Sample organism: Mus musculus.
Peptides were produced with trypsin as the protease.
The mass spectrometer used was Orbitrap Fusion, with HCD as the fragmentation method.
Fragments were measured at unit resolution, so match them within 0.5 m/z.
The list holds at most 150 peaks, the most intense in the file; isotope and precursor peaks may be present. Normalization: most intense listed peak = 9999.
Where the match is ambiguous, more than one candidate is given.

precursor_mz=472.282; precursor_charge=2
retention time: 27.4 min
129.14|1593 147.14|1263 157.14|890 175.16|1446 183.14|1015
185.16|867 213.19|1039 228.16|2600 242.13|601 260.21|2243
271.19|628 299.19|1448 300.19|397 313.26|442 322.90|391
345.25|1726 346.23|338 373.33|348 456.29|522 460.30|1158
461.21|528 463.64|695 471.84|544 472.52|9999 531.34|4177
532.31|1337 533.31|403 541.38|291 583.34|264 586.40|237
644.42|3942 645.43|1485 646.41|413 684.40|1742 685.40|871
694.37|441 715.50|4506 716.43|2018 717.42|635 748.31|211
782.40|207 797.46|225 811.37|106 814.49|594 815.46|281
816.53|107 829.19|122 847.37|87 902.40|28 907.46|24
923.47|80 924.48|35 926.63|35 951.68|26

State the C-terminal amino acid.
Residue: lysine (K).

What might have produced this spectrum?
  QVAEKQLK	99%

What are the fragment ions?
ion	m/z
y_1	147.14
y_2	260.21
y_5	645.43
y_6	716.43
b_2	228.16
b_3	299.19
b_6	684.40
y_1-H2O	129.14
y_2-H2O	242.13
a_3	271.19
y_5 13C	646.41
b_6 13C	685.40
y_6 13C	717.42

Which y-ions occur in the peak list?
y1, y2, y5 and y6.

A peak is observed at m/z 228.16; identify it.
That peak, m/z 228.16, is b_2: the first 2 residues (QV), charge 1+.

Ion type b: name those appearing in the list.
b2, b3 and b6.